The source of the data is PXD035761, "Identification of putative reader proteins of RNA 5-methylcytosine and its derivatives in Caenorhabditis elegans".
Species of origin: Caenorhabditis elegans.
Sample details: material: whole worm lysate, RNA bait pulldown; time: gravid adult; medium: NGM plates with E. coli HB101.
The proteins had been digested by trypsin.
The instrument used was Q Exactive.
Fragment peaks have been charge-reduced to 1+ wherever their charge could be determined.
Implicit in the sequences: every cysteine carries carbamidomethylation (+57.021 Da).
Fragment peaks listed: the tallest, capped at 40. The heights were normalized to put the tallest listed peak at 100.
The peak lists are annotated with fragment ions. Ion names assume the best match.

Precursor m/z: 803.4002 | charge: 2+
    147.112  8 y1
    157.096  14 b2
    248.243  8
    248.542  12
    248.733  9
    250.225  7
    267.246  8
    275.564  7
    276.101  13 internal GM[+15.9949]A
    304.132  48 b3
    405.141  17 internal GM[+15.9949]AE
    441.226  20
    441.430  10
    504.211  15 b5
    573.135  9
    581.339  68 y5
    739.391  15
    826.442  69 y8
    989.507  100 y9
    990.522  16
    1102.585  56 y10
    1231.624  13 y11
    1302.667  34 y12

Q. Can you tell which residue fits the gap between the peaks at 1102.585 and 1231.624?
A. Observed difference: 129.039. Matching residue: glutamate (E). Residue mass: 129.043.

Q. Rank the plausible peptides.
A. VGM[+15.9949]AEIYSSAPHTVK
Reliability: almost certain, 99%

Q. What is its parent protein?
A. Acetyl-CoA carboxylase (pod-2, H2L0M0), residues 2081 to 2095.

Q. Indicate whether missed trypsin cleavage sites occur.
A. No, none.

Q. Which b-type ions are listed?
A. b2, b3 and b5.

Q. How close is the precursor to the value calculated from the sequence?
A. The computed m/z is 803.4007; the error is therefore -0.6 ppm.